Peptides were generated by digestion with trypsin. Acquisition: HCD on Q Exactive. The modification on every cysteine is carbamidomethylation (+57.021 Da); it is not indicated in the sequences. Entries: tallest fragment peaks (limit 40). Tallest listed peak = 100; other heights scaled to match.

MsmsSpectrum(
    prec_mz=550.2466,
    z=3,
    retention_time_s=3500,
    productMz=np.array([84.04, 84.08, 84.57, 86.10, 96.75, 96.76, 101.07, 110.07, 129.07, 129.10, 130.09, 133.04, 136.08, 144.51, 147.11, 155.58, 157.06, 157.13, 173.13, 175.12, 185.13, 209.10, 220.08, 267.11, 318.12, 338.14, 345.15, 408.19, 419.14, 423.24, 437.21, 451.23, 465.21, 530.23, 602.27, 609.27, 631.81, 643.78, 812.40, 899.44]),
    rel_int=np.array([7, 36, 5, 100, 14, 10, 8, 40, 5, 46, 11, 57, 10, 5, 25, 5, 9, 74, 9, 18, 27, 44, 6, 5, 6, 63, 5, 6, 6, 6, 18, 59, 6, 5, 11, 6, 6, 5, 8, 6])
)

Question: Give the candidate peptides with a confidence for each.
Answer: AICSTGCSPIHGTCK (secure)

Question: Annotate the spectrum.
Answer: [(84.08, "K-NH3 immonium"), (86.10, "L/I immonium"), (110.07, "H immonium"), (129.10, "y1-H2O"), (130.09, "y1-NH3"), (133.04, "C(cam) immonium"), (147.11, "y1"), (157.13, "a2"), (185.13, "b2"), (345.15, "b3"), (408.19, "y3"), (465.21, "y4"), (530.23, "y9(2+)"), (602.27, "y5"), (609.27, "y11(2+)"), (643.78, "y12-H2O(2+)"), (812.40, "y7"), (899.44, "y8")]

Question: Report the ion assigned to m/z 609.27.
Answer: m/z 609.27 represents y11(2+), namely the last 11 residues (TGCSPIHGTCK), charge 2+.

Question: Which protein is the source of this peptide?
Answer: Fibronectin type-III domain-containing protein (TRIADDRAFT_55383, B3RUR4, Trichoplax adhaerens), residues 153 to 167.

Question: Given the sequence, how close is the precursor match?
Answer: Compared with the calculated m/z (550.2462), the error amounts to +0.7 ppm.

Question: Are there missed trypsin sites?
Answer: Missed sites: 0.